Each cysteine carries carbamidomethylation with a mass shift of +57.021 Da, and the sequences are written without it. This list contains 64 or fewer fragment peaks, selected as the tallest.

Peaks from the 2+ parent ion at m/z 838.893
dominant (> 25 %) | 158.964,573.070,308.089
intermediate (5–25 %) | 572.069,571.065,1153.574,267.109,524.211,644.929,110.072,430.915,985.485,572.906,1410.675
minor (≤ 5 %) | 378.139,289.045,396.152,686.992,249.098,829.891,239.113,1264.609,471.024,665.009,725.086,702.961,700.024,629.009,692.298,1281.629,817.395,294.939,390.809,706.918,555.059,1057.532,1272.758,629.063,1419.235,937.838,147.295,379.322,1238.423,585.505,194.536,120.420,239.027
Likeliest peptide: HEEQPAPAYEVHNR
Estimated confidence: 0.90
Competing matches: none
Formula: C72H105N23O24
Calculated monoisotopic mass: 1675.7703 Da
Bonds covered: 5 of 13
Taxon: Mus musculus
Fragment assignments: 110.072 (imm H) | 239.113 (a_2) | 249.098 (b_2-H2O) | 267.109 (b_2) | 378.139 (b_3-H2O) | 396.152 (b_3) | 524.211 (b_4) | 692.298 (b_6) | 817.395 (y_6) | 829.891 (prec-H2O++) | 985.485 (y_8) | 1153.574 (y_10) | 1264.609 (y_11-NH3) | 1281.629 (y_11) | 1410.675 (y_12)

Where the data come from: The analysed material came from Mus musculus. N2a lysate (1% NP-40) immunoprecipitated with anti-PLA2G6 or IgG on protein G beads; in-gel trypsin digestion; EASY nLC-1200 with 60 min gradient; Q Exactive HF-X, DDA top-20 HCD; Proteome Discoverer search. Sample details: strain: N2a; material: cell lysate; treatment: IgG control pull-down; medium: DMEM with 10% fetal bovine serum; extract: co-immunoprecipitation, in-gel trypsin digest. The sample was digested using trypsin. Dissociation method: HCD.